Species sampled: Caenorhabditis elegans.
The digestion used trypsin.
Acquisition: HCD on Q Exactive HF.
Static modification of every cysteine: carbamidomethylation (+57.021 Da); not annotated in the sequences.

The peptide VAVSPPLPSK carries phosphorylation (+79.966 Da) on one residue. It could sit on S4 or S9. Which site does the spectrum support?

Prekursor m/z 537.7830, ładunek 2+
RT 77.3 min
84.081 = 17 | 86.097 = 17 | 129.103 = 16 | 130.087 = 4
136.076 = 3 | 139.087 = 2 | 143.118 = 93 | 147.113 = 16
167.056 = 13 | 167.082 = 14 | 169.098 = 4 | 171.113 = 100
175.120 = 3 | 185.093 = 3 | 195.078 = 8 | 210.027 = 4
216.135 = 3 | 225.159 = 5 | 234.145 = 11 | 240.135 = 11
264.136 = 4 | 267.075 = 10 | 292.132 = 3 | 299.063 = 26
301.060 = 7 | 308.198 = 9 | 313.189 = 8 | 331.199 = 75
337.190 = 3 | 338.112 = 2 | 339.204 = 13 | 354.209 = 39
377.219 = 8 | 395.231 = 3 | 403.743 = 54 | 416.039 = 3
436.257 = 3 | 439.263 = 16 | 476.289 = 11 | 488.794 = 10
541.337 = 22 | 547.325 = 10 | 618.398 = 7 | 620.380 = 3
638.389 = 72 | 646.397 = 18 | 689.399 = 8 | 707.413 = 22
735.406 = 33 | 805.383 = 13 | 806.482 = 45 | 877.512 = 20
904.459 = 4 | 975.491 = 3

The evidence from y3 at 331.199, y5 at 541.337 and y6 at 638.389 fits S4 and not S9. Site = S4; peptide = VAVS[Phospho]PPLPSK.

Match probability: 99%
Matched peaks:
84.08  imm K-NH3
86.10  imm L/I
129.10  y1-H2O
130.09  y1-NH3
143.12  a2
147.11  y1
167.08  PS-H2O internal
171.11  b2
185.09  PS internal
216.14  y2-H2O
234.15  y2
267.08  VS[Phospho] internal
308.20  PPL internal
313.19  y3-H2O
331.20  y3
338.11  AVS[Phospho] internal
339.20  b4-H3PO4
354.21  y7-H3PO4^2+
395.23  PLPS internal
403.74  y8-H3PO4^2+
436.26  b5-H3PO4
439.26  y9-H3PO4^2+
488.79  precursor-H3PO4^2+
541.34  y5
620.38  y6-H2O
638.39  y6
646.40  b7-H3PO4
707.41  y7-H3PO4
805.38  y7
806.48  y8-H3PO4
877.51  y9-H3PO4
904.46  y8
975.49  y9